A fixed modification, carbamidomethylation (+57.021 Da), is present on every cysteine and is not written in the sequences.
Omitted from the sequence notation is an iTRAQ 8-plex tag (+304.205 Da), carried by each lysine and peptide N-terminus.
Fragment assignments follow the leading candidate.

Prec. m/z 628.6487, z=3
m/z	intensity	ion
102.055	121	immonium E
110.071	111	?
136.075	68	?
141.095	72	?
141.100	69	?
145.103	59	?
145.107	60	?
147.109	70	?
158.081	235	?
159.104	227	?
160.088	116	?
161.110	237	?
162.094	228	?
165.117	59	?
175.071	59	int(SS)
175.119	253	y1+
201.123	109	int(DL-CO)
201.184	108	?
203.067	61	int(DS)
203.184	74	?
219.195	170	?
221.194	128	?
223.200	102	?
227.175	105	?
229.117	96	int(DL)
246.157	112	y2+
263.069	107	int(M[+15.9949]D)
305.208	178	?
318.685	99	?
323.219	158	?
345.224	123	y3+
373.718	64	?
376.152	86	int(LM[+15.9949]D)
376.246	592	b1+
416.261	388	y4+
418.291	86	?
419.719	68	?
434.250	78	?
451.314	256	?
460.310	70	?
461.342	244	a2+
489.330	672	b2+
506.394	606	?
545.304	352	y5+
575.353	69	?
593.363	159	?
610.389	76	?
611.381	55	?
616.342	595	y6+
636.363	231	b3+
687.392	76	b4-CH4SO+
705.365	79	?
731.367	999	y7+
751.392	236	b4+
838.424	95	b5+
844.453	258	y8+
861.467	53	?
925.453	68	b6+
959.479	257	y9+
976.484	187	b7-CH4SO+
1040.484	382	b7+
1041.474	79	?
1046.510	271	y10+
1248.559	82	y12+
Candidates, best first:
#1 ALM[+15.9949]DSSDLDAEAVAR (confident)
PTMs: oxidation on M3
Share of listed intensity explained: 61%
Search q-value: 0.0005
Species: Phaeodactylum tricornutum
Measured neutral mass: 1882.924 Da
Residues the ladder does not order: none

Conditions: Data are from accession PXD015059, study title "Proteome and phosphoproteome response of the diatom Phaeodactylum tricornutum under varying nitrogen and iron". The sample was sourced from Phaeodactylum tricornutum. Protein cleavage by trypsin. Measured on LTQ Orbitrap Velos.